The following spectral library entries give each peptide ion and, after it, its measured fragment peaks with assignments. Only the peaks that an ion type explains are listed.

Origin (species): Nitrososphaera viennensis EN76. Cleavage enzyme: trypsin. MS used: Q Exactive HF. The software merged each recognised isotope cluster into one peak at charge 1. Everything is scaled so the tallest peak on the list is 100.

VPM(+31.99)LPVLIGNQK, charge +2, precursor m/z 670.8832
129.102 = 56.2 <y1-H2O>
169.134 = 14.5 <a2>
258.145 = 19.3 <y2-NH3>
360.158 = 38.3 <b3>
446.235 = 37.0 <y4>
559.319 = 26.7 <y5>
868.523 = 97.5 <y8>
981.607 = 28.3 <y9>
1144.635 = 24.7 <y10>
1241.692 = 100.0 <y11>
Match confidence: 90%

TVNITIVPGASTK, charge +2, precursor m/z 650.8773
129.102 = 7.4 <y1-H2O>
130.087 = 3.2 <y1-NH3>
147.113 = 5.3 <y1>
173.128 = 49.9 <a2>
183.113 = 3.7 <b2-H2O>
200.139 = 31.1 <int. NI-CO>
201.123 = 30.2 <b2>
214.119 = 3.8 <int. VN>
215.139 = 4.0 <int. IT>
226.118 = 5.0 <int. PGA>
228.134 = 11.8 <int. NI>
248.160 = 1.9 <y2>
311.171 = 9.4 <int. NIT-H2O>
313.151 = 3.4 <int. PGAS>
315.166 = 43.0 <b3>
329.182 = 3.5 <int. NIT>
335.193 = 4.9 <y3>
400.255 = 6.2 <a4>
410.239 = 2.3 <b4-H2O>
414.199 = 1.9 <int. PGAST>
428.248 = 6.8 <b4>
442.265 = 3.0 <int. NITI>
511.287 = 3.5 <b5-H2O>
542.292 = 8.4 <y6-H2O>
560.303 = 100.0 <y6>
659.372 = 31.8 <y7>
772.456 = 17.1 <y8>
873.503 = 62.5 <y9>
986.585 = 8.9 <y10>
1100.631 = 14.8 <y11>
Match confidence: 99%

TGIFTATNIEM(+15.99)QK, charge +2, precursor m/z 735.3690
120.081 = 47.8 <F immonium>
159.077 = 24.5 <b2>
244.166 = 18.2 <a3>
249.123 = 18.3 <int. FT>
272.161 = 100.0 <b3>
358.209 = 15.1 <y3-CH4SO>
391.233 = 17.4 <a4>
419.232 = 12.9 <b4>
422.207 = 30.7 <y3>
487.251 = 14.8 <y4-CH4SO>
551.249 = 46.4 <y4>
664.329 = 15.7 <y5>
778.375 = 15.4 <y6>
815.424 = 26.8 <y7-CH4SO>
879.420 = 67.8 <y7>
886.460 = 37.7 <y8-CH4SO>
950.463 = 94.7 <y8>
987.510 = 40.5 <y9-CH4SO>
1051.503 = 89.1 <y9>
1134.578 = 34.7 <y10-CH4SO>
1198.573 = 59.2 <y10>
Match confidence: 99%